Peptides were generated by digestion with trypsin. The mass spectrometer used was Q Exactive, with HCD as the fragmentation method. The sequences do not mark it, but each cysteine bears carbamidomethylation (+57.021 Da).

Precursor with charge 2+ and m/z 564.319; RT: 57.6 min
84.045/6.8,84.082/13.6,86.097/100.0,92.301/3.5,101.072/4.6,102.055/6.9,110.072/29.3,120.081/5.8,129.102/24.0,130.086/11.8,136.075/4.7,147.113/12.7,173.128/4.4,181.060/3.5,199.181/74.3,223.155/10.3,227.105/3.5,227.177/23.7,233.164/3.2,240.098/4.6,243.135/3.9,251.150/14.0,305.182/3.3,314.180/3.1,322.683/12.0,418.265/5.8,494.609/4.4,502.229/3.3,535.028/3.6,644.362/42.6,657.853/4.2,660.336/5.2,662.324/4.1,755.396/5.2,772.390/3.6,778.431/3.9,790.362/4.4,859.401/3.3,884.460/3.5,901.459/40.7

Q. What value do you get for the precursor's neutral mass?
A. Using (m/z − 1.00728) × 2, the mass is 1126.623 Da.

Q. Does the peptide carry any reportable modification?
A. No modification to report.

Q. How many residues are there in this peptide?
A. 10 residues.

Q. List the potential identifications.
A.
1. LIEQPELASK (99%)

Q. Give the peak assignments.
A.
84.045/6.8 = imm E-H2O,84.082/13.6 = imm K-NH3,86.097/100.0 = imm L/I,92.301/3.5 = ?,101.072/4.6 = imm Q,102.055/6.9 = imm E,110.072/29.3 = ?,120.081/5.8 = ?,129.102/24.0 = y(1)-H2O,130.086/11.8 = y(1)-NH3,136.075/4.7 = ?,147.113/12.7 = y(1),173.128/4.4 = ?,181.060/3.5 = ?,199.181/74.3 = a(2),223.155/10.3 = ?,227.105/3.5 = ?,227.177/23.7 = b(2),233.164/3.2 = ?,240.098/4.6 = ?,243.135/3.9 = int IE,251.150/14.0 = ?,305.182/3.3 = y(3),314.180/3.1 = ?,322.683/12.0 = y(6)^2+,418.265/5.8 = y(4),494.609/4.4 = ?,502.229/3.3 = ?,535.028/3.6 = ?,644.362/42.6 = y(6),657.853/4.2 = ?,660.336/5.2 = ?,662.324/4.1 = ?,755.396/5.2 = y(7)-NH3,772.390/3.6 = ?,778.431/3.9 = ?,790.362/4.4 = ?,859.401/3.3 = ?,884.460/3.5 = ?,901.459/40.7 = y(8)

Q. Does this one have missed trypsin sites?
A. None present.

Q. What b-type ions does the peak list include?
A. b2.

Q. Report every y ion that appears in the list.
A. y1, y3, y4, y6 and y8.